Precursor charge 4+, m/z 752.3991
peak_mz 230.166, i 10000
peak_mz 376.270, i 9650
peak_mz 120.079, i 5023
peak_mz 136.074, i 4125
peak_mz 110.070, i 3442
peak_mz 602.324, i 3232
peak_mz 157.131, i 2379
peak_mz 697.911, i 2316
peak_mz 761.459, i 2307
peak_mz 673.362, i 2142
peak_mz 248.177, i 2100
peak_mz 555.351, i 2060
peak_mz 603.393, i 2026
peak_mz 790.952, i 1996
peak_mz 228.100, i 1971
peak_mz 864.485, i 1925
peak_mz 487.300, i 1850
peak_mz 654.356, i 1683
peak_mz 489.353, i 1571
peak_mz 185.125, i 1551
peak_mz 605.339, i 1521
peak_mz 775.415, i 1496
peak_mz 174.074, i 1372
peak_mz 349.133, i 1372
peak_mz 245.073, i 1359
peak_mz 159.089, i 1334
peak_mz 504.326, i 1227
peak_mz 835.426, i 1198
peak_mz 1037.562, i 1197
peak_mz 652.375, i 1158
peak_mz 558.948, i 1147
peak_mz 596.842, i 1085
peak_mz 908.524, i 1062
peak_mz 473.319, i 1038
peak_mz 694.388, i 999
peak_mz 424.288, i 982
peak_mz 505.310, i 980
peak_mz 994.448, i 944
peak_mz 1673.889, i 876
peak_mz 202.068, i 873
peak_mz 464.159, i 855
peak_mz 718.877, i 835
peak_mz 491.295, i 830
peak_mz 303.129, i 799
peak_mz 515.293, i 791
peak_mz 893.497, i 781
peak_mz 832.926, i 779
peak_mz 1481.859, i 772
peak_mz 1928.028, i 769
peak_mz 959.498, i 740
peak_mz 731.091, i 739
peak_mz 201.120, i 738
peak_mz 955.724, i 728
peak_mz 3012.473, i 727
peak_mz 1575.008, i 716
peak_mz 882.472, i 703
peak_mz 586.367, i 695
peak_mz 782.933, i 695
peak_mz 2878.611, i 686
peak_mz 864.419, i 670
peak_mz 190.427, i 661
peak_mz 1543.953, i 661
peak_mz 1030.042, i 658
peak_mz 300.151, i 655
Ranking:
* IADEK[+229.1629]YNDTFWK[+229.1629]EFGTNIK[+229.1629] (confidence 0.99)
Theoretical neutral mass: 3005.6107 Da
Species: Mus musculus
Fragment assignments:
230.166,tag ion
376.270,y1
120.079,imm. F
136.074,imm. Y
602.324,internal DEK[+229.1629]
157.131,a2
697.911,y8++
761.459,y5
673.362,internal ADEK[+229.1629]
603.393,y3
790.952,y9++
864.485,y10++
489.353,y2
185.125,b2
159.089,imm. W
1037.562,y7
908.524,y6
586.367,y3-NH3
300.151,b3

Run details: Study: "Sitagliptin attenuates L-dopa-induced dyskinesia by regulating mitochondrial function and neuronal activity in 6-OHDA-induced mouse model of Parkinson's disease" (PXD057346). Source species: Mus musculus. The sample: run type: fraction series; material: striatum; mixed conditions: vehicle + L-dopa and sitagliptin + L-dopa; fraction: fraction 07. Proteolysis: trypsin. The peptide ions were fragmented by HCD; the mass spectrometer was Orbitrap Exploris 240.